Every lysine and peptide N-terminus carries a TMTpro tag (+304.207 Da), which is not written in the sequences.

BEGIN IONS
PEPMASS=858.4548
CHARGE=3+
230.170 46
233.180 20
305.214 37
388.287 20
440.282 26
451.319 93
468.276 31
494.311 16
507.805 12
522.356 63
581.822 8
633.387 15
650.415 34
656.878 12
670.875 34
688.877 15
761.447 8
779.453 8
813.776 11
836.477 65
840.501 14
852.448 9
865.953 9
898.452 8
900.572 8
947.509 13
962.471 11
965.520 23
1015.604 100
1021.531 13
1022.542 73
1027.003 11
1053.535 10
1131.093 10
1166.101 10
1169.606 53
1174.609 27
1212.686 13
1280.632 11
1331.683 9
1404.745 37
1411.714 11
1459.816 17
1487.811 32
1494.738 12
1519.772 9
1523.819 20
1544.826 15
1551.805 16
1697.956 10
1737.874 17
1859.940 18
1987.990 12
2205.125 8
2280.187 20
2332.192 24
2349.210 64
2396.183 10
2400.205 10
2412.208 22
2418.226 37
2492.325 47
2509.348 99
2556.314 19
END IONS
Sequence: YKDM[Oxidation]NQFGEGEQAK
Est. probability: 0.99
Also possible: none
PTMs: oxidation on M4
Elemental formula: C94[13C]21H180N22[15N]6O35S
Calculated mass: 2572.3413 Da
Mass error: +0.5 ppm
Share of listed intensity explained: 57%
Protein's organism: Mus musculus
Measured neutral mass: 2572.343 Da
Order taken from the database: N5-Q6
Assigned peaks:
ion	m/z
intact tag	305.214
a1	440.282
y1	451.319
b1	468.276
y2	522.356
b4²⁺	581.822
y3-NH3	633.387
y3	650.415
y4-H2O	761.447
y4	779.453
y5	836.477
precursor-H2O³⁺	852.448
b2	900.572
y6-H2O	947.509
b11²⁺	962.471
y6	965.520
b3	1015.604
y7	1022.542
y13²⁺	1053.535
y8	1169.606
b5-CH4SO	1212.686
y9-NH3	1280.632
b6	1404.745
y10	1411.714
b7-CH4SO	1487.811
y11-CH4SO	1494.738
a7	1523.819
b8-CH4SO	1544.826
b7	1551.805
b9	1737.874
b11-CH4SO	1859.940
b12-CH4SO	1987.990

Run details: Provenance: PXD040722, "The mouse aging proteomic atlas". Sample source (organism): Mus musculus. Digested with trypsin. The mass spectrometer used for acquisition was Orbitrap Fusion Lumos.